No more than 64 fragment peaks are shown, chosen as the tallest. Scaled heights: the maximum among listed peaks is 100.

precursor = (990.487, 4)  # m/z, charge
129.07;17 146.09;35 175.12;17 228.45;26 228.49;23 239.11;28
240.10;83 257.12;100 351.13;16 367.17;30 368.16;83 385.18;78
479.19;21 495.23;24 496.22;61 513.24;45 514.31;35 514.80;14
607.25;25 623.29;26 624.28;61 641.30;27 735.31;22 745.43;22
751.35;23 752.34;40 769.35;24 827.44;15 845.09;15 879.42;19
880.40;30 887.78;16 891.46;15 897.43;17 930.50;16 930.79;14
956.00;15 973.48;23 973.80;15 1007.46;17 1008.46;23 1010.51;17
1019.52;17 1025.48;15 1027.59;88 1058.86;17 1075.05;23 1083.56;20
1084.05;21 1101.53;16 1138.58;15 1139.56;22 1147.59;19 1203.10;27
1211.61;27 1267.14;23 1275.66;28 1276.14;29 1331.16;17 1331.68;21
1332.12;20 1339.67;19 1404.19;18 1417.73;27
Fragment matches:
y1+ +R: 175.12
y6+: 745.43
y9+ +PGK: 1027.59
y9++: 514.31
y12+ +TSW(ox): 1417.73
y14++ +HV: 827.44
y15++ +Q: 891.46
y17++ +QQ: 1019.52
y18++ +Q: 1083.56
y19++ +Q: 1147.59
y20++ +Q: 1211.61
y21++ +Q: 1275.66
y22++ +Q: 1339.67
b2+ +QQ: 257.12
b3+ +Q: 385.18
b4+ +Q: 513.24
b5+ +Q: 641.30
b6+ +Q: 769.35
b7+ +Q: 897.43
b8+ +Q: 1025.48
y17-H2O++: 1010.51
y18-NH3++: 1075.05
y19-H2O++: 1138.58
y20-NH3++: 1203.10
y21-NH3++: 1267.14
y22-NH3++: 1331.16
b2-H2O+: 239.11
b2-NH3+: 240.10
b3-H2O+: 367.17
b3-NH3+: 368.16
b4-H2O+: 495.23
b4-NH3+: 496.22
b5-H2O+: 623.29
b5-NH3+: 624.28
b6-H2O+: 751.35
b6-NH3+: 752.34
b7-H2O+: 879.42
b7-NH3+: 880.40
b8-H2O+: 1007.46
b8-NH3+: 1008.46
Sequence: QQQQQQQQQQQQQQQQQQHVTSW(ox)PGKQVETLR
Assignment confidence: moderate
Measured neutral mass: 3957.919 Da

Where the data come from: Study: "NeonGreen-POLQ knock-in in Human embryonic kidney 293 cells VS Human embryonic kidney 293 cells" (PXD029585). The sample is from Homo sapiens. Enzymatic digestion was performed using trypsin. Precursors were fragmented using HCD; instrument: Orbitrap Exploris 480.